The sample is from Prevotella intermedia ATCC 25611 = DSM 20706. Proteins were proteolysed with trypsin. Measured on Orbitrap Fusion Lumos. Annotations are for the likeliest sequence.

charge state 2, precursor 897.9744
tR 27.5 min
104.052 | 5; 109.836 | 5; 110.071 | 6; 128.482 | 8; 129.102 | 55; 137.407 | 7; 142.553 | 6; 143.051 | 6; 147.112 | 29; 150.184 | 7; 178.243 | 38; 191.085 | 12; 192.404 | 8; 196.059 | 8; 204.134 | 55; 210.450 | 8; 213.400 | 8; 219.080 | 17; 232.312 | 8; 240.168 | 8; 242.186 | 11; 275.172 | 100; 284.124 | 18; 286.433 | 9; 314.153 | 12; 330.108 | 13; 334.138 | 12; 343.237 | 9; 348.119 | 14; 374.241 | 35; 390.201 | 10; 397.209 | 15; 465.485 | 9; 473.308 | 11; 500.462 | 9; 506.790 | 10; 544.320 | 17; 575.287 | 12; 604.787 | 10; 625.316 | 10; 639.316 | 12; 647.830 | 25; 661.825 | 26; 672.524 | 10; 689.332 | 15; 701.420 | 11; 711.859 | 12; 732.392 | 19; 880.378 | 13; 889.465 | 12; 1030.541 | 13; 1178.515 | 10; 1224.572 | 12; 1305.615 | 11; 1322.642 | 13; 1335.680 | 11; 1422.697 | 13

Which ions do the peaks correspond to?
147.112 is y1, 204.134 is y2, 275.172 is y3, 374.241 is y4, 473.308 is y5, 701.420 is y7, 1335.680 is y12, 732.392 is y13++, 219.080 is b2, 575.287 is b5, 689.332 is b6, 1322.642 is b11, 661.825 is b11++, 129.102 is y1-H2O, 314.153 is b3-H2O, 1305.615 is b11-NH3, 191.085 is a2, 889.465 is p-NH3++, 242.186 is int(IK), 104.052 is Imm-M

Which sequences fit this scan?
MSIKDNNKYEVVVAGK
Conf.: 99%

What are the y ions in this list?
y1, y2, y3, y4, y5, y7, y12 and y13.

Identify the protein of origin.
Lipocalin-like domain-containing protein (CTM53_03410, A0AAJ3RSG5), residues 125 to 140 (other genes whose proteins hold it: 3).